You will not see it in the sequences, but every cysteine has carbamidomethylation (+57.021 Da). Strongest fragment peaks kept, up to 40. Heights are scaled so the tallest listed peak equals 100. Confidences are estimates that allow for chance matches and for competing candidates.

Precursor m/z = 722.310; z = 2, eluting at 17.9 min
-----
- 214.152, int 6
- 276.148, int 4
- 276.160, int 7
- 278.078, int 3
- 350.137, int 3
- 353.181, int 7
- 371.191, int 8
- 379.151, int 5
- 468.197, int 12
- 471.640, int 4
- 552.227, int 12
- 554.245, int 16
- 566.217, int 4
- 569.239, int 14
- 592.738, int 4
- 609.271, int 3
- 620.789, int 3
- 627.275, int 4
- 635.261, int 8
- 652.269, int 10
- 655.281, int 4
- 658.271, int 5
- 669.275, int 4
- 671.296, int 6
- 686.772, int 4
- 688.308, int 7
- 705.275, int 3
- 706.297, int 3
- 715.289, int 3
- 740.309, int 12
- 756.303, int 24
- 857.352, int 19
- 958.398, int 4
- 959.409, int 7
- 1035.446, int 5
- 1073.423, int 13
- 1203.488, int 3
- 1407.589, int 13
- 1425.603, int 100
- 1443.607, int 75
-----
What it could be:
1. QIEDTTSDYDKE, probability 99%
Molecular formula: C59H90N14O28; Calculated mass: 1442.6049 Da; Matched intensity: 46%; Bonds covered: 8 of 11; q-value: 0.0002; Organism: Caulobacter vibrioides; Peptide ends: one end was not made by the enzyme; Order not shown by the fragments: I2-E3, Y9-D10, K11-E12
Fragment assignments:
276.16,y2
554.25,y4
669.28,y5
756.30,y6
857.35,y7
958.40,y8
1073.42,y9
658.27,y11^2
371.19,b3
688.31,b6
592.74,y10-H2O^2
353.18,b3-H2O
671.30,b6-NH3
214.15,a2
1443.61,precursor

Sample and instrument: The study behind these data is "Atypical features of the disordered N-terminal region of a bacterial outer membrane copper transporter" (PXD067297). Sample organism: Caulobacter vibrioides NA1000. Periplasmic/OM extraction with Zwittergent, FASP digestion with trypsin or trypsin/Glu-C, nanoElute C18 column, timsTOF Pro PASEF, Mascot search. Recorded for this sample: strain: NA1000; medium: PYE. Digest: trypsin. Analysis was carried out on timsTOF Pro.